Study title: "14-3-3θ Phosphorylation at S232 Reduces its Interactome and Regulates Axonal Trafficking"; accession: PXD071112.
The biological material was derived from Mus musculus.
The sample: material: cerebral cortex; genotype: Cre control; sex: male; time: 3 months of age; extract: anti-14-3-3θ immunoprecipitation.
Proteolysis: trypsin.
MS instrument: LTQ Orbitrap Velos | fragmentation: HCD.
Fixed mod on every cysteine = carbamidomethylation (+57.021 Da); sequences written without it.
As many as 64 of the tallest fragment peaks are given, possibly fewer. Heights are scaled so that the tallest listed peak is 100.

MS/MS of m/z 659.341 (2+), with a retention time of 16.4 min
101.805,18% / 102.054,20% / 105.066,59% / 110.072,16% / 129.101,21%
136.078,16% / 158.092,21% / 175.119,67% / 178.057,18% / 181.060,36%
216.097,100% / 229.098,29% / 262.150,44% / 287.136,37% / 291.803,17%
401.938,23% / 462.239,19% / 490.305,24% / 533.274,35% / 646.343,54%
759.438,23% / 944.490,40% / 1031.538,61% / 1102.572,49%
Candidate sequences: {"SQASGQLLAAESR": "very strong"}
Elemental formula: C53H92N18O21
Calculated mass: 1316.6684 Da
Intensity explained: 67%
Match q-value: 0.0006
From protein: Hamartin (Tsc1, Q9EP53)
Precursor neutral mass: 1316.667 Da
Stretches of unproven order: S1-Q2, G5-Q6, A10-E11
Identified fragments: Imm-E (102.054), y1-NH3 (158.092), y1 (175.119), b2 (216.097), y2 (262.150), b3 (287.136), y4 (462.239), y5 (533.274), y6 (646.343), y7 (759.438), y9 (944.490), y10 (1031.538), y11 (1102.572)